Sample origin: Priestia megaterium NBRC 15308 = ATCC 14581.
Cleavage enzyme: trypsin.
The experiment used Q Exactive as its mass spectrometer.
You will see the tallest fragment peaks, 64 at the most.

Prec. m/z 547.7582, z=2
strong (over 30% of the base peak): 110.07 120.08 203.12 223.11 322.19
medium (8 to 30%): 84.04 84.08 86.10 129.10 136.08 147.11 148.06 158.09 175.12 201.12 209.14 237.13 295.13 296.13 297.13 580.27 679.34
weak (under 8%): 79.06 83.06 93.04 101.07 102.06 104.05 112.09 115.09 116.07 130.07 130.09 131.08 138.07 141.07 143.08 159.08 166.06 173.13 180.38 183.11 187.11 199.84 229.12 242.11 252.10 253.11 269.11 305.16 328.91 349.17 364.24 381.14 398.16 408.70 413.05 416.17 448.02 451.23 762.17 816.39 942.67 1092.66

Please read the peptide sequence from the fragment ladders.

The 2+ precursor at m/z 547.7582 corresponds to a neutral mass of 1093.502 Da.

y series (read from the C-terminus; start 19.018, water plus a proton):
y1 175.12: +156.10 = R
y2 322.19: +147.07 = F
y3 451.23: +129.04 = E
y4 580.27: +129.04 = E
y5 679.34: +99.07 = V
y6 816.39: +137.05 = H
Going from the last y ion to the whole peptide (MH+): 278.12 = perhaps F + M (order unknown)

From these steps alone: [278.12]HVEEFR.

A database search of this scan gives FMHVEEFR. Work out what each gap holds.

278.12: FM, 278.109 by calculation
The whole peptide comes to 1093.502 Da, against 1093.502 measured.

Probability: 0.99
Peaks accounted for:
84.04  immonium E-H2O
102.06  immonium E
104.05  immonium M
110.07  immonium H
112.09  immonium R-NH3
120.08  immonium F
158.09  y1-NH3+
175.12  y1+
201.12  internal VE-CO
209.14  internal HV-CO
229.12  internal VE
237.13  internal HV
269.11  internal MH
305.16  y2-NH3+
322.19  y2+
398.16  b3-H2O+
408.70  y6++
416.17  b3+
451.23  y3+
580.27  y4+
679.34  y5+
816.39  y6+